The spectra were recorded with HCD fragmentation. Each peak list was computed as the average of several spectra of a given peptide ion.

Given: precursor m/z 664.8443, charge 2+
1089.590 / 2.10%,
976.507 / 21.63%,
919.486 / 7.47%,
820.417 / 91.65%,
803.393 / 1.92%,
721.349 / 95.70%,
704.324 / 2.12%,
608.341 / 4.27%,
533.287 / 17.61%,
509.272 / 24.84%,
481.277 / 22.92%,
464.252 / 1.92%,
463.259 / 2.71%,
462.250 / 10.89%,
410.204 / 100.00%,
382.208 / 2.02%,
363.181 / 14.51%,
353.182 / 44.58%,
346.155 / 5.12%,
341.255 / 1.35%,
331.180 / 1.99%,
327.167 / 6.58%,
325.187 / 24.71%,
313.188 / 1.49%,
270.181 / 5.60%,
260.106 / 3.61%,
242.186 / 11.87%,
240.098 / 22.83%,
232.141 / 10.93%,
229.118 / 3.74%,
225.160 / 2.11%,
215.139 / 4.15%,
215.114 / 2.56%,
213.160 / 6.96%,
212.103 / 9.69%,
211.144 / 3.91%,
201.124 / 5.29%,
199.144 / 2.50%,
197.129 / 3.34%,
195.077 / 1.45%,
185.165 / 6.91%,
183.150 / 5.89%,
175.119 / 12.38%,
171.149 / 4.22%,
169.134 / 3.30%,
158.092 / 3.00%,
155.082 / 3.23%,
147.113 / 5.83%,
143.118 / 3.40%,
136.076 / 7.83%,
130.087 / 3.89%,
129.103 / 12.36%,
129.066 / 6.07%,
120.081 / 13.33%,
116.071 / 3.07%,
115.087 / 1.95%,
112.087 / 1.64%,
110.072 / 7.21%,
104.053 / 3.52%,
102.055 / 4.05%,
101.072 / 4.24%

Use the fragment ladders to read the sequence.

For precursor m/z 664.8443 and charge 2+: neutral mass 1327.674 Da.

y ladder, starting at 19.018 for water plus a proton, read from the C-terminus:
y1 175.119: +156.101 = R
y2 232.141: +57.022 = G
y3 363.181: +131.040 = M
y4 462.250: +99.069 = V
y5 533.287: +71.037 = A
y7 721.349: +188.062 = a gap, perhaps G + M, or S + T
y8 820.417: +99.068 = V
y9 919.486: +99.069 = V
y10 976.507: +57.021 = G
y11 1089.590: +113.083 = L/I
Mass difference, last y ion to MH+: 239.09 = unidentified residues

The b ladder begins at 1.007 (a proton) and is read from the N-terminus:
b 240.098: +239.091 = unidentified residues
b 353.182: +113.084 = L/I
b 410.204: +57.022 = G
b 509.272: +99.068 = V
b 608.341: +99.069 = V

That gives (239.091 Da)LGVV(188.062 Da)AVMGR; these steps do not settle the rest. Read L as L or I.

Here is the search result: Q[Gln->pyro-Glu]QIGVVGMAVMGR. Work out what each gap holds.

Q[Gln->pyro-Glu]Q weighs 239.091, for the gap of 239.091.
GM weighs 188.062, for the gap of 188.062.
Total: 1327.674 Da calculated, 1327.674 Da from the precursor.

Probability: 0.99
Annotated peaks: {"y1": 175.119, "y2": 232.141, "y3": 363.181, "y4": 462.250, "y5": 533.287, "y7": 721.349, "y8": 820.417, "y9": 919.486, "y10": 976.507, "y11": 1089.590, "b2": 240.098, "b3": 353.182, "b4": 410.204, "b5": 509.272, "b6": 608.341, "y1-NH3": 158.092, "y2-NH3": 215.114, "y3-NH3": 346.155, "y7-NH3": 704.324, "y8-NH3": 803.393, "a2": 212.103, "a3": 325.187, "a4": 382.208, "a5": 481.277, "internal-VV-CO": 171.149, "internal-VV": 199.144, "internal-GMA": 260.106, "internal-IGV": 270.181, "internal-GVVG": 313.188, "imm Q": 101.072, "imm M": 104.053, "imm R-NH3": 112.087, "y4 isotope": 463.259}